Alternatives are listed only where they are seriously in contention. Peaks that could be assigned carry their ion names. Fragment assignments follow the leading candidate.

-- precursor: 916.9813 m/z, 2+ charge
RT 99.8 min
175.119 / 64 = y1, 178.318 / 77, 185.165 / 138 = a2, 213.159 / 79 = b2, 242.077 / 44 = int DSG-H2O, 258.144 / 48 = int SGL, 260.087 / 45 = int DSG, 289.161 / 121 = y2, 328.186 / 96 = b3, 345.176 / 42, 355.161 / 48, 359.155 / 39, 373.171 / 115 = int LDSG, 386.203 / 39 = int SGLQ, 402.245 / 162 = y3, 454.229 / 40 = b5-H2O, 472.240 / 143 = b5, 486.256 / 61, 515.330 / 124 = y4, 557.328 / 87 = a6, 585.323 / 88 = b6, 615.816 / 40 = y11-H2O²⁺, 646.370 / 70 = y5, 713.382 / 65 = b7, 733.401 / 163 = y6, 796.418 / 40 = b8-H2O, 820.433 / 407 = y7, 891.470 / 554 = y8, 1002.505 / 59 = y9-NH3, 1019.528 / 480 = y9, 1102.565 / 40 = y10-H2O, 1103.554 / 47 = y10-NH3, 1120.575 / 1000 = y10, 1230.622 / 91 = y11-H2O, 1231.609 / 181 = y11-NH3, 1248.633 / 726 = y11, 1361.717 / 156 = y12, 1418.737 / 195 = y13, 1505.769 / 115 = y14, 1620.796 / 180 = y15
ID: VLDSGLQTQASSMLLNR (firm)
Mods: none
Mass error: +1.0 ppm
Matched intensity: 96%
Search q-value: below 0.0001
Neutral mass: 1831.948 Da

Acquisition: The sample: organism: Homo sapiens; method: Orbitrap Fusion Lumos, trypsin digest, EThcD. The protease here was trypsin. Method used for fragmentation: HCD.